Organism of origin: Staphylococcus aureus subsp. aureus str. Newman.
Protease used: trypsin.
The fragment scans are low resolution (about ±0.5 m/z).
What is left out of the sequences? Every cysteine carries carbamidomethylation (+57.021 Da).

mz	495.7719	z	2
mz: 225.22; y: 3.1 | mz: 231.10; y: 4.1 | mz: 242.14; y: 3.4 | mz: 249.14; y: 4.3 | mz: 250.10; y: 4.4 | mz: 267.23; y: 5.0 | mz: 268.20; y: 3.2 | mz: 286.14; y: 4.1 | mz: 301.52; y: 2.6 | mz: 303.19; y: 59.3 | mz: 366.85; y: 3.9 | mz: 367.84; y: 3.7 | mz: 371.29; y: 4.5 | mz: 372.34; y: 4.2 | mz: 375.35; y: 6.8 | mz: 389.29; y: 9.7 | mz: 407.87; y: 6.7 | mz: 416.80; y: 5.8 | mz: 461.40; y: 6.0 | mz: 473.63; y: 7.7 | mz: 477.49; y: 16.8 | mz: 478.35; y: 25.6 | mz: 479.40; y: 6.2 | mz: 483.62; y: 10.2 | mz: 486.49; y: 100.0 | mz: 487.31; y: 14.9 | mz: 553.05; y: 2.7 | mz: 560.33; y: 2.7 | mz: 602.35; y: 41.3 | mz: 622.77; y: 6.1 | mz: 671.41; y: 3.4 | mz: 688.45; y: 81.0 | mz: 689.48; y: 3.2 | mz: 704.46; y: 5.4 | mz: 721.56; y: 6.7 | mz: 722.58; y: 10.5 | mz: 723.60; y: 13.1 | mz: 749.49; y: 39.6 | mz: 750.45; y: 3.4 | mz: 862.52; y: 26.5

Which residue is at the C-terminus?
Arginine, symbol R.

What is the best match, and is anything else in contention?
KLFPSDQR (very strong)

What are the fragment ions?
m/z 303.19: y2
m/z 602.35: y5
m/z 749.49: y6
m/z 375.35: y6^2
m/z 862.52: y7
m/z 242.14: b2
m/z 389.29: b3
m/z 688.45: b6
m/z 286.14: y2-NH3
m/z 225.22: b2-NH3
m/z 371.29: b3-H2O
m/z 671.41: b6-NH3
m/z 689.48: b6 iso1
m/z 750.45: y6 iso1

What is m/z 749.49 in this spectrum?
The ion y6 gives the peak at m/z 749.49; it corresponds to the last 6 residues (FPSDQR), charge 1+.

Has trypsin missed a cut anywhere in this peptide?
The peptide has 1, after K1.

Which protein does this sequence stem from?
D-lactate dehydrogenase (NWMN_2459, A0A0H3KAJ0), residues 268 to 275.

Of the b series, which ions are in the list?
b2, b3 and b6.